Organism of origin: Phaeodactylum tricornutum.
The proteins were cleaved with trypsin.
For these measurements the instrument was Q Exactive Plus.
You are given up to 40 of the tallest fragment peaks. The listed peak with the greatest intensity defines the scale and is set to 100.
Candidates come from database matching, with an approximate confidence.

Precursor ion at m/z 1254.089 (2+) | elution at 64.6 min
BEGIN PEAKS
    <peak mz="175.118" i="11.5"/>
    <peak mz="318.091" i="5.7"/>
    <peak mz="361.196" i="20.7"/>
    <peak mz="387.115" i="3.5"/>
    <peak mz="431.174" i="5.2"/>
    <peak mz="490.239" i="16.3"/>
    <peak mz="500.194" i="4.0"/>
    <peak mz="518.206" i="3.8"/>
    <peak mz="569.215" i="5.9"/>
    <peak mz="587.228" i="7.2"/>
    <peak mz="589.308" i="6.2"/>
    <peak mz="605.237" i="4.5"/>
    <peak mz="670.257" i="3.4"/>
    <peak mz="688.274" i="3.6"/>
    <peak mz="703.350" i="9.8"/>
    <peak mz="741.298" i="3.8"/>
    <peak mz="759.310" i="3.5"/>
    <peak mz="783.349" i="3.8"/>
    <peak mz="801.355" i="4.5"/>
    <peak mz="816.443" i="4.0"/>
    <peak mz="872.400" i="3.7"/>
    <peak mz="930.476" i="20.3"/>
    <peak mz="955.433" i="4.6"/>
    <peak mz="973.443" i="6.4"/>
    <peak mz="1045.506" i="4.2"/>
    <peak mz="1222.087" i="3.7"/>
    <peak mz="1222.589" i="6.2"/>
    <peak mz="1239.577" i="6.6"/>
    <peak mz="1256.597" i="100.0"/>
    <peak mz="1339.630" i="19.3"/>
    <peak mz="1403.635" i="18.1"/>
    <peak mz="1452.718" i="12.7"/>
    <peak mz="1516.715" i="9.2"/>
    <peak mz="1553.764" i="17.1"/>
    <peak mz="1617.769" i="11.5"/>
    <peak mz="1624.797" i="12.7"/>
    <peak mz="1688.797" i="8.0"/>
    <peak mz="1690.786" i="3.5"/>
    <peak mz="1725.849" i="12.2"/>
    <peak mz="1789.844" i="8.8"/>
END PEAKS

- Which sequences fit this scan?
  LSDDSSLTATLM(+15.99)PNDNLNVEWR (firm)

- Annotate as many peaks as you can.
  175.118 (y1); 318.091 (int(SDD)); 361.196 (y2); 431.174 (b4); 490.239 (y3); 500.194 (b5-H2O); 518.206 (b5); 587.228 (b6-H2O); 589.308 (y4); 605.237 (b6); 703.350 (y5); 801.355 (b8-H2O); 872.400 (b9-H2O); 930.476 (y7); 973.443 (b10-H2O); 1045.506 (y8); 1222.087 (p-CH4SO^2+); 1222.589 (p-CH4SO^2+ isotope); 1239.577 (y10-NH3); 1256.597 (y10); 1339.630 (y11-CH4SO); 1403.635 (y11); 1452.718 (y12-CH4SO); 1516.715 (y12); 1553.764 (y13-CH4SO); 1617.769 (y13); 1624.797 (y14-CH4SO); 1688.797 (y14); 1725.849 (y15-CH4SO); 1789.844 (y15)

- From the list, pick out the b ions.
  b4, b5 and b6.